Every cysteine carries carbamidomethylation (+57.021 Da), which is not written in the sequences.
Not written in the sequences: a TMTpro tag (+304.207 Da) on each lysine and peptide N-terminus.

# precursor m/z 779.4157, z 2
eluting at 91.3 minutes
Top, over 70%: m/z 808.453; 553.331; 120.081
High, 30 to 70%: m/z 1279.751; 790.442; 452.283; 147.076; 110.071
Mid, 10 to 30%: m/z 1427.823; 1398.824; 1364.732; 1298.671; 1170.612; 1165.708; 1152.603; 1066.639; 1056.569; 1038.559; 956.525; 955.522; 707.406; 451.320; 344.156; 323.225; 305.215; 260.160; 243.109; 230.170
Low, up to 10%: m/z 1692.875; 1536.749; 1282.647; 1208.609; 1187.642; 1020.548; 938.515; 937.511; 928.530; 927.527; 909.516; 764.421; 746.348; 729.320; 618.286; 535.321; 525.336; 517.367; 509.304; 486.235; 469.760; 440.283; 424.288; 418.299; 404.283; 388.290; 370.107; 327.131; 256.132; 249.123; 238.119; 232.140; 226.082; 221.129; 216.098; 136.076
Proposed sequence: FTPGTFTNQIQ, 99%
Mods: only the fixed ones; Calculated mass: 1556.8159 Da; Intensity explained: 63%; Cleavages seen: 9 of 10; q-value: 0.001; Precursor neutral mass: 1556.817 Da
Peak annotations: [(553.331, "b2"), (120.081, "Imm-F"), (808.453, "b5"), (790.442, "b5-H2O"), (147.076, "y1"), (452.283, "b1"), (1056.569, "b7"), (707.406, "b4"), (1298.671, "b9"), (260.160, "y2"), (1038.559, "b7-H2O"), (1170.612, "b8"), (955.522, "b6"), (243.109, "internal NQ"), (305.215, "tag ion"), (344.156, "internal TNQ"), (1152.603, "b8-H2O"), (216.098, "internal TN"), (535.321, "b2-H2O"), (525.336, "a2"), (424.288, "a1"), (928.530, "a6 iso1"), (927.527, "a6"), (249.123, "internal TF"), (221.129, "internal TF-CO"), (937.511, "b6-H2O"), (618.286, "internal PGTFTN")]

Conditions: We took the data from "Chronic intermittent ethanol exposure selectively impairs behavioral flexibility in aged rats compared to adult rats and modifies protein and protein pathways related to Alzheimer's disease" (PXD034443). The sample material stems from Rattus norvegicus. Sample details: material: hippocampus; time: young adult (8 weeks old at start); tmt mix: ethanol gavage and water gavage rats; fraction: 9. Digestion: trypsin. Note that the instrument was Q Exactive HF.